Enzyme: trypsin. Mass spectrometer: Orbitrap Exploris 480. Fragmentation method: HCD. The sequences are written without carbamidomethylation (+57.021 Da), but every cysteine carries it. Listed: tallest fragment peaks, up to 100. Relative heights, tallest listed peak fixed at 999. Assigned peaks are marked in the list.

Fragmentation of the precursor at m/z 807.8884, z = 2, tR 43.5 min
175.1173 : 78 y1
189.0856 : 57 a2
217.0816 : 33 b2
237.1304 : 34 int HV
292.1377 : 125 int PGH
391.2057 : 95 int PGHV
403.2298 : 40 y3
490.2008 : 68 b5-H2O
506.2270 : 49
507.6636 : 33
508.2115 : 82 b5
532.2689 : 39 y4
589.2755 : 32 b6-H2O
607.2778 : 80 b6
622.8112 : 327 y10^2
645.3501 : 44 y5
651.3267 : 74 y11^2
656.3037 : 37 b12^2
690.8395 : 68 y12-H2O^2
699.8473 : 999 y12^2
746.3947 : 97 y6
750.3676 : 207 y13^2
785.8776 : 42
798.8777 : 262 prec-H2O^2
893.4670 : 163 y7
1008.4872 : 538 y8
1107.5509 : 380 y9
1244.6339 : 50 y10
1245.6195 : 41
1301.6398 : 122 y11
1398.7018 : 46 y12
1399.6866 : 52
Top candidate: DTPGHVDFTIEVER
ID confidence: fairly confident
Competing matches: DTPGHVDFTLEVER (doubtful)
These differ only by I and L, which have the same mass.
Chemical formula: C70H107N19O25
Calculated monoisotopic mass: 1613.7686 Da
Precursor error: -3.9 ppm
Backbone bonds with an ion: 13 of 13
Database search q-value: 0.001
Observed mass: 1613.762 Da